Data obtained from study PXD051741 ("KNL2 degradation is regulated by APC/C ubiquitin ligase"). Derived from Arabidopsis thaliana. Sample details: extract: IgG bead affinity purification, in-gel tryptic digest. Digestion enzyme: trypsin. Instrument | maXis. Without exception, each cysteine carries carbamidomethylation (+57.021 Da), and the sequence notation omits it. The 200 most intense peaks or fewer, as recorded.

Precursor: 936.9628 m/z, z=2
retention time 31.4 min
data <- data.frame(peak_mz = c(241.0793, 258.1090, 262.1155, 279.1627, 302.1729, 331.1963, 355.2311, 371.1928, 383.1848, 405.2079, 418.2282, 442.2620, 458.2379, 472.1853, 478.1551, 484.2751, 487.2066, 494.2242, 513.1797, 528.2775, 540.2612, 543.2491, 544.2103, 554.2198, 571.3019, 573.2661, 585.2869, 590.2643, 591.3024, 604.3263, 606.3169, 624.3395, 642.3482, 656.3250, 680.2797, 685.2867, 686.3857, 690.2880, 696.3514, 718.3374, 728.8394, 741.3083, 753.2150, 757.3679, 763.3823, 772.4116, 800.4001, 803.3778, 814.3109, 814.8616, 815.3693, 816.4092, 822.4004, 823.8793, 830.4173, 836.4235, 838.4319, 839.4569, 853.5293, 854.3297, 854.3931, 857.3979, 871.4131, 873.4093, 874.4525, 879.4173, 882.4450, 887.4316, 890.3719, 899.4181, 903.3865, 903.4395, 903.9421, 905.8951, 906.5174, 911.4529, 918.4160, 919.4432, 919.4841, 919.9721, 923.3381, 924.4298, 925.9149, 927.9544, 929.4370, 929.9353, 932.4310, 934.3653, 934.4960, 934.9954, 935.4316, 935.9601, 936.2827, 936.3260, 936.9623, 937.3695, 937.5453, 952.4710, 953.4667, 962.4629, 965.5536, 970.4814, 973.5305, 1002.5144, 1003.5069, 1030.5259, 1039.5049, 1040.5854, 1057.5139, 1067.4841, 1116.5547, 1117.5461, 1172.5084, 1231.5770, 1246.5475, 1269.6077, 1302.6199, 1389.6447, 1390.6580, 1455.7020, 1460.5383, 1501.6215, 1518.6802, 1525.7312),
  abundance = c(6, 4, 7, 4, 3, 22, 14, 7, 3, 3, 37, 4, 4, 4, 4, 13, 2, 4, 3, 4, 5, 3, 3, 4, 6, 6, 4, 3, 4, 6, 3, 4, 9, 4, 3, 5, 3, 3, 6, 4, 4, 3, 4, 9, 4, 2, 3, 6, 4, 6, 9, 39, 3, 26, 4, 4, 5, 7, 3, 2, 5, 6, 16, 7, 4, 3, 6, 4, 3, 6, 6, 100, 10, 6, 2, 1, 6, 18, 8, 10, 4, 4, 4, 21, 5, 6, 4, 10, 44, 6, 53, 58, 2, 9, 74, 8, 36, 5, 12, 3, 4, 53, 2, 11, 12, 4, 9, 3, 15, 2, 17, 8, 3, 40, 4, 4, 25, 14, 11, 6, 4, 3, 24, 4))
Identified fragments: y9 903.4395, prec(2+) 936.9623, b9 970.4814, y12 1231.5770, y8 816.4092, y4 418.2282, y16(2+) 823.8793, y13 1302.6199, y15 1518.6802, y3 331.1963, prec-H2O(2+) 927.9544, y11 1116.5547, b8 871.4131, b10 1057.5139, y14 1389.6447, b3 355.2311, b4 484.2751, b9-NH3 953.4667, y10 1002.5144, y14+i 1390.6580, b10-H2O 1039.5049, y16-NH3(2+) 815.3693, b7 757.3679, b6 642.3482, int(LQE) 371.1928, b5 571.3019, y16-H2O(2+) 814.8616, b14 1455.7020, y6 604.3263, b9-H2O 952.4710, b8-NH3 854.3931, int(QE) 258.1090, b6-H2O 624.3395, b12 1269.6077
Likeliest peptide: ILQESADNVSPDSVSPSK (99%)
Calculated monoisotopic mass: 1871.9113 Da; Precursor error: -0.1 ppm; Bond coverage: 12 of 17; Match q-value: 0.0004; Precursor neutral mass: 1871.911 Da; Order not shown by the fragments: P11-D12, S13-V14, P16-K18